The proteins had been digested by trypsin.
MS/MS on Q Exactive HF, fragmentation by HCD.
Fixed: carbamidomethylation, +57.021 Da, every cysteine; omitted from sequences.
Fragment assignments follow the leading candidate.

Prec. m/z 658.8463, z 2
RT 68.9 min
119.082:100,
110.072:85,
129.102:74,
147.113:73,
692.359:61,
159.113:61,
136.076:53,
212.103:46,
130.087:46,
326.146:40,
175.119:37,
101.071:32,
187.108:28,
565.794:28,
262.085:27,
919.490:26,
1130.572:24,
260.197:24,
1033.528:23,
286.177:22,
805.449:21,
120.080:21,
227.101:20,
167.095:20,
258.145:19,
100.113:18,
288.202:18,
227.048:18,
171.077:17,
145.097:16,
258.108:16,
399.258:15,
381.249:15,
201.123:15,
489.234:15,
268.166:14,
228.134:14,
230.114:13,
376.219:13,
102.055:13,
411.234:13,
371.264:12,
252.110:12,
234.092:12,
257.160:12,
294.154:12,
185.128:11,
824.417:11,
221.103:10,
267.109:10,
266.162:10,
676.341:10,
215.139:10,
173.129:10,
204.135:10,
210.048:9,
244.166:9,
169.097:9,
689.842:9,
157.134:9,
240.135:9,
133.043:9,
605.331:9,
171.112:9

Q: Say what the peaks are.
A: 175.119 y1; 288.202 y2; 605.331 y5; 692.359 y6; 805.449 y7; 919.490 y8; 1033.528 y9; 1130.572 y10; 565.794 y10²⁺; 187.108 b2; 169.097 b2-H2O; 159.113 a2; 326.146 PNN internal; 102.055 E immonium

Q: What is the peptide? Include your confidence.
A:
1) SVPNNISTSELR: almost certain, 99%

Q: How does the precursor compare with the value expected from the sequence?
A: Calculated m/z: 658.8439; error: +3.7 ppm.

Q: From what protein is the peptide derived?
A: Pharyngeal muscle protein 2 (phm-2, O62203, Caenorhabditis elegans), residues 655 to 666.

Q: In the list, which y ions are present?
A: y1, y2, y5, y6, y7, y8, y9 and y10.

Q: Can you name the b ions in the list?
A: b2.